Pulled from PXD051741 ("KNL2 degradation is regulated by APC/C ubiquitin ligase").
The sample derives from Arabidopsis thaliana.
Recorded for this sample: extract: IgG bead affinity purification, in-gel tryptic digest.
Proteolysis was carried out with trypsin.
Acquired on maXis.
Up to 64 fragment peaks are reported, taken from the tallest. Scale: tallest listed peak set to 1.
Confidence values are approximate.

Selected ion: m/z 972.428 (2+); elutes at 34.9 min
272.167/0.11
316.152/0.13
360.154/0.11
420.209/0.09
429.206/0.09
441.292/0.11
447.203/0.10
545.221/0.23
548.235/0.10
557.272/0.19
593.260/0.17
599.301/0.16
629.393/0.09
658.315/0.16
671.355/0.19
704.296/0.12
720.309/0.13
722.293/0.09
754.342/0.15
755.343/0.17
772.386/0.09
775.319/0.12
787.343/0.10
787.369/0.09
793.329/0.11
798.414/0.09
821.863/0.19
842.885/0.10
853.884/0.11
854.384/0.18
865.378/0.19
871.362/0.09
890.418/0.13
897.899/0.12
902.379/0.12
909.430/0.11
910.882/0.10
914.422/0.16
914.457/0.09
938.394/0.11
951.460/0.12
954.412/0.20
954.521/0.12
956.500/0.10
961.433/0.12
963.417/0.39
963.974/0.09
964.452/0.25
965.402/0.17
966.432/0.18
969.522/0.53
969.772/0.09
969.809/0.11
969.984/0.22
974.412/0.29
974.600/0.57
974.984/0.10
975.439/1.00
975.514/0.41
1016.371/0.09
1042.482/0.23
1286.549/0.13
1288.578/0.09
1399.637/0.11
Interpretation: DVSDQIEDEDQLHGTDK
Reliability: 99%
Alternative assignments: none in contention
Mods: none; Elemental formula: C78H122N22O36; Share of listed intensity explained: 22%; Backbone bonds with an ion: 9 of 16; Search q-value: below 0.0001; Neutral mass: 1942.841 Da; Order not fixed by the main ion series: D1-V2, D4-Q5, E9-D10, Q11-L12, G14-K17
Interpreted peaks: 420.209 = y4; 557.272 = y5; 798.414 = y7; 1042.482 = y9; 1286.549 = y11; 1399.637 = y12; 821.863 = y14 2+; 865.378 = y15 2+; 545.221 = b5; 658.315 = b6; 787.343 = b7; 902.379 = b8; 755.343 = y13-H2O 2+; 963.417 = precursor-H2O 2+